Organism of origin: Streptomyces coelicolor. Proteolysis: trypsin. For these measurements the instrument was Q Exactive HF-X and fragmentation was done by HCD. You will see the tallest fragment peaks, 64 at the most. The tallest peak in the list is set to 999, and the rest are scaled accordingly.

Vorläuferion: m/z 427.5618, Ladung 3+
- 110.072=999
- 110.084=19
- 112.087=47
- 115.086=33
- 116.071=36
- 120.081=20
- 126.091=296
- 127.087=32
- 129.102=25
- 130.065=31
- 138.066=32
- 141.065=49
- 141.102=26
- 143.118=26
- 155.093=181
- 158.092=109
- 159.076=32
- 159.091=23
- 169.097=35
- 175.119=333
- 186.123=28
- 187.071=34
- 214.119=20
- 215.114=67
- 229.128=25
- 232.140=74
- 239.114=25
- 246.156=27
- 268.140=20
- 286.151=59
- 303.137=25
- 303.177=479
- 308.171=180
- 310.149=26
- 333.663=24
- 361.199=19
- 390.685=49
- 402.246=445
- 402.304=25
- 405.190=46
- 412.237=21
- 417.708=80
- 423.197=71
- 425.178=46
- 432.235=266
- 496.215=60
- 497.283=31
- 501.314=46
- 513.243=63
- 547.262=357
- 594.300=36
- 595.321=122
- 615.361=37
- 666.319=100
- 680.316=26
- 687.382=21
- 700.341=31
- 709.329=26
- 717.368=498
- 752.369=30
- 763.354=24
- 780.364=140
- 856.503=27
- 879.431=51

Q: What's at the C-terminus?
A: R, that is, arginine.

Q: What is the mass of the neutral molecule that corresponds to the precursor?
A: The expression (m/z − 1.00728) × 3 evaluates to 1279.664 Da.

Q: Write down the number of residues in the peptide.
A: 12 residues long.

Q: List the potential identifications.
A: ADTHAK[Acetyl]NVVAGR 0.99

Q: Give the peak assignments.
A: 110.072 (immonium H), 112.087 (immonium R-NH3), 126.091 (immonium K(ac)-NH3), 143.118 (immonium K(ac)), 158.092 (y1-NH3), 159.076 (a2), 175.119 (y1), 186.123 (internal NV-CO), 187.071 (b2), 214.119 (internal NV), 215.114 (y2-NH3), 232.140 (y2), 239.114 (internal TH), 286.151 (y3-NH3), 303.177 (y3), 310.149 (internal THA), 333.663 (b6²⁺), 390.685 (b7²⁺), 402.246 (y4), 425.178 (b4), 496.215 (b5), 497.283 (y9²⁺), 501.314 (y5), 615.361 (y6), 666.319 (b6), 752.369 (a7), 780.364 (b7), 856.503 (y8), 879.431 (b8)

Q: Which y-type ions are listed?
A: y1, y2, y3, y4, y5, y6, y8 and y9.

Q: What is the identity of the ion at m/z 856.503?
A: The signal at m/z 856.503 is annotated y8: the last 8 residues (AKNVVAGR), charge 1+.

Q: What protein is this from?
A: Proline--tRNA ligase (proS, Q9KYR6), residues 368 to 379.

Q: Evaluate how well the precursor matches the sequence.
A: The calculated m/z is 427.5617, so the error is +0.2 ppm.